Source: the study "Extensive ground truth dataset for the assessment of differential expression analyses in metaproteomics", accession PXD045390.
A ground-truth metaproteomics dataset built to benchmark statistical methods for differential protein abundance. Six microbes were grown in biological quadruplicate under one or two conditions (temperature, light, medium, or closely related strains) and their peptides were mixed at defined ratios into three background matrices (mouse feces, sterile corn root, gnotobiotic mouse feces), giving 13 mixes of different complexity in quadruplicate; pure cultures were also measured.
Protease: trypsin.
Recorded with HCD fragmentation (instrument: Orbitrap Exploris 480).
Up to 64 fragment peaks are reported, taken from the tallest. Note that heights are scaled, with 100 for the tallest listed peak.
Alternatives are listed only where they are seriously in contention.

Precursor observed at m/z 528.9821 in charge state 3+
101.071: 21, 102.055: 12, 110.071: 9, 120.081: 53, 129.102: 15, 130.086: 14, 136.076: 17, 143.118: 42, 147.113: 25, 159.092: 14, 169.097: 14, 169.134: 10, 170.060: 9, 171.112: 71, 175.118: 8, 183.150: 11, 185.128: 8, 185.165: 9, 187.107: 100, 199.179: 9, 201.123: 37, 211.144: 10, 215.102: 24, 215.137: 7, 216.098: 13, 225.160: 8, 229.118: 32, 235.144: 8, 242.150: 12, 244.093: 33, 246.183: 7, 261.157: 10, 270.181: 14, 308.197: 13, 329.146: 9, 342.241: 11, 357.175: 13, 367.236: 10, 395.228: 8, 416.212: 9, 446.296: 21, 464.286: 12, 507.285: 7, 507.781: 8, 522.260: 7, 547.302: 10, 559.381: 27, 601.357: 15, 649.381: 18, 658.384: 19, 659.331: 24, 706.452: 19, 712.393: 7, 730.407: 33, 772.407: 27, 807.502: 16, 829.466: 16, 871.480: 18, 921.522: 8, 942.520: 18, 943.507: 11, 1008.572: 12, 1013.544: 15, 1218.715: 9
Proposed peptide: VAVPPLSNTFISLVK 99%
Chemical formula: C75H125N17O20
Monoisotopic mass: 1583.9287 Da
Bonds covered: 11 of 14
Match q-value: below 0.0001
Order not shown by the fragments: V1-A2, S7-N8, S12-L13
Peak identities:
imm F 120.081
y_1-H2O+ 129.102
y_1-NH3+ 130.086
a_2+ 143.118
y_1+ 147.113
b_2+ 171.112
y_4-NH3++ 215.137
y_2+ 246.183
b_3+ 270.181
int. PPL 308.197
y_3-NH3+ 342.241
b_4+ 367.236
int. PPLS 395.228
int. LSNT 416.212
y_4+ 446.296
b_5+ 464.286
y_5+ 559.381
y_12-H2O++ 649.381
y_12++ 658.384
y_6+ 706.452
y_7+ 807.502
y_9+ 1008.572
y_11+ 1218.715
Likely co-fragmented peptide: DVNELAAVIHEAFR (3+, m/z 528.61): y_1+ 175.118, b_2+ 215.102, b_3+ 329.146, y_6+ 772.407, y_7+ 871.480, y_8+ 942.520